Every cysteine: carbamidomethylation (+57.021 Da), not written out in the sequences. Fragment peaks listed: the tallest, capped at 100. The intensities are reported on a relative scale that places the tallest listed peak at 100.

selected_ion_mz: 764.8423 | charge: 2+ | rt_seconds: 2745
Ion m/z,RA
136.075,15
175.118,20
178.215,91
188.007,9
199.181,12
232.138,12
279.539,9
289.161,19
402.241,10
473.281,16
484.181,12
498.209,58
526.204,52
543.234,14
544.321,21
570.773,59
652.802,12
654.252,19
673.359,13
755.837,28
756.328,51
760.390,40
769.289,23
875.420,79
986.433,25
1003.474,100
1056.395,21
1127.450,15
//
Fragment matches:
1003.474	y9
875.420	y8
570.773	y10^2
498.209	a4
526.204	b4
756.328	precursor-17^2
760.390	y7
755.837	precursor-18^2
769.289	b6
544.321	y5
1056.395	b9
175.118	y1
654.252	b5
289.161	y2
473.281	y4
136.075	Y immonium
1127.450	b10
673.359	y6
484.181	b8-18^2
402.241	y3
First choice: (pyro)-QNYHQDSEAAINR
Posterior probability: 99%
PTMs: cyclisation to pyroglutamate on the N-terminus; Calculated monoisotopic mass: 1527.6702 Da; Mass error: -0.1 ppm; Explained intensity: 78%; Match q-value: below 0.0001; From protein: Ferritin heavy chain (FTH1, P02794); Position in protein: 11-23; Measured neutral mass: 1527.670 Da

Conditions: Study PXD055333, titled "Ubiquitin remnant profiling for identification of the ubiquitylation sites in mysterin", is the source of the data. The sample was obtained from Homo sapiens. Conditions of this sample: strain: HEK293T; material: cells; genotype: mysterin RING finger and ATPase mutant (H4014N/K2426A/K2775A) overexpression; extract: K-ε-GG ubiquitin remnant peptide enrichment. Digestion protease: trypsin. MS instrument: Orbitrap Fusion Lumos | fragmentation: HCD.